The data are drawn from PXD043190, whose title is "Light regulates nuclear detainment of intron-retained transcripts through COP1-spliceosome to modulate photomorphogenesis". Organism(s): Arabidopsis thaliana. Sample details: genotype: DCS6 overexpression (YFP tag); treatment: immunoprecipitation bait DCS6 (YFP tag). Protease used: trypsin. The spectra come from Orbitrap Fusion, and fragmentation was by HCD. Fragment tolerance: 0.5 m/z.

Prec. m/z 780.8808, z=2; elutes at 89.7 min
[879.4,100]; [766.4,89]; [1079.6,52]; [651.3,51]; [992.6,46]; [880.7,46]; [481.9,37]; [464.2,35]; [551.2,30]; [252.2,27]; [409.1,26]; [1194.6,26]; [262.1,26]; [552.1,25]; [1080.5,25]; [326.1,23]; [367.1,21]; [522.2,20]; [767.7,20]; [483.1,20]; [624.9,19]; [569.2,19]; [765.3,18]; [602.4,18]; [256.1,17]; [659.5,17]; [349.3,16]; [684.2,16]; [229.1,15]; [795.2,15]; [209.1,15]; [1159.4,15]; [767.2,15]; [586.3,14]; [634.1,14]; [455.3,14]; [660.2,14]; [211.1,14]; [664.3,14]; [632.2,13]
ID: [Gln->pyro-Glu]-QPASDSLLDELFSR [0.99]
Elemental formula: C68H105N17O25; Calculated monoisotopic mass: 1559.7468 Da; Precursor error: +0.2 ppm; Precursor neutral mass: 1559.747 Da; Order taken from the database: Q1-P2, A3-S4, F12-R14
Fragment annotation:
y(7): 879.4
y(6): 766.4
y(9): 1079.6
y(5): 651.3
y(8): 992.6
b(5): 481.9
b(5)-H2O: 464.2
b(6)-H2O: 551.2
a(3): 252.2
y(3): 409.1
y(10): 1194.6
y(2) or b(3)-H2O: 262.1
y(9) 13C: 1080.5
b(4): 367.1
y(4): 522.2
b(6): 569.2
b(8): 795.2
b(2): 209.1
b(7)-H2O: 664.3